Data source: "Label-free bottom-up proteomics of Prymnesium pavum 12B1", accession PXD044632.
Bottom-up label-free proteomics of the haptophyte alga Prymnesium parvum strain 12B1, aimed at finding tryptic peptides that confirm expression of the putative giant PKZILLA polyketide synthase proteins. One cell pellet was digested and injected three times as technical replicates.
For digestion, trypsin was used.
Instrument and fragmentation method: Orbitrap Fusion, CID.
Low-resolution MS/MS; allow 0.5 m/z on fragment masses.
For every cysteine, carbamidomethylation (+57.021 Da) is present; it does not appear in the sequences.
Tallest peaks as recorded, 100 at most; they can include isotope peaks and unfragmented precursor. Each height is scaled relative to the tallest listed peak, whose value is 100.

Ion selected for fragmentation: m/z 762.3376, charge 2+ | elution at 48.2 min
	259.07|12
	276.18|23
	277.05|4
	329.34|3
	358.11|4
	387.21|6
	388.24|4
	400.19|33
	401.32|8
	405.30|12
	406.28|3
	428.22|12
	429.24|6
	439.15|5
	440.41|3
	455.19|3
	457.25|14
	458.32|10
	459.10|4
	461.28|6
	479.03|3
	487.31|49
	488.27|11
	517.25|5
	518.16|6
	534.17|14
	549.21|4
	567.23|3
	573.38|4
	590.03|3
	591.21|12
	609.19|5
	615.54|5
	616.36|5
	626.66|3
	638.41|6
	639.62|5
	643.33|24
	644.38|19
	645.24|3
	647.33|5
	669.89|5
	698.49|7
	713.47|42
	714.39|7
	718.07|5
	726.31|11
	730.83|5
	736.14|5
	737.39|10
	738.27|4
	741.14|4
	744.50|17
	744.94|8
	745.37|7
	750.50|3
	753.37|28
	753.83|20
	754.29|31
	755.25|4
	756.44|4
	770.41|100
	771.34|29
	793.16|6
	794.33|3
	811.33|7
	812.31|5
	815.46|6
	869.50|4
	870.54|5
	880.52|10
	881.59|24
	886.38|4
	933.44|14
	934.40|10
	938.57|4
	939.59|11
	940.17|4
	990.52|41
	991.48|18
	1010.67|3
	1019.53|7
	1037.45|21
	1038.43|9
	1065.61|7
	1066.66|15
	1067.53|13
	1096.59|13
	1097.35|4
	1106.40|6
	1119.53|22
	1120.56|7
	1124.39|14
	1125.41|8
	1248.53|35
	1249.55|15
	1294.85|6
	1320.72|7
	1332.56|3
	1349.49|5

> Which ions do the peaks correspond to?
400.19 [y3], 487.31 [y4], 616.36 [y5], 713.47 [y6], 770.41 [y7], 933.44 [y8], 990.52 [y9], 1119.53 [y10], 1248.53 [y11], 276.18 [b2], 405.30 [b3], 534.17 [b4], 591.21 [b5], 754.29 [b6], 811.33 [b7], 1037.45 [b9], 1124.39 [b10], 1349.49 [b12], 259.07 [b2-NH3], 387.21 [b3-H2O], 517.25 [b4-NH3], 1106.40 [b10-H2O], 1332.56 [b12-NH3], 726.31 [a6], 401.32 [y3 13C], 406.28 [b3 13C], 488.27 [y4 13C], 714.39 [y6 13C], 755.25 [b6 13C], 771.34 [y7 13C], 812.31 [b7 13C], 934.40 [y8 13C], 991.48 [y9 13C], 1038.43 [b9 13C], 1120.56 [y10 13C], 1125.41 [b10 13C], 1249.55 [y11 13C]

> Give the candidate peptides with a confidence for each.
FQEEGYGPESPQR
Reliability: high, 99%

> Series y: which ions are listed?
y3, y4, y5, y6, y7, y8, y9, y10 and y11.

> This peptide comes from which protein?
phosphoglucomutase (alpha-D-glucose-1,6-bisphosphate-dependent) (AB1Y20_019771, A0AB34JVD1), residues 571 to 583.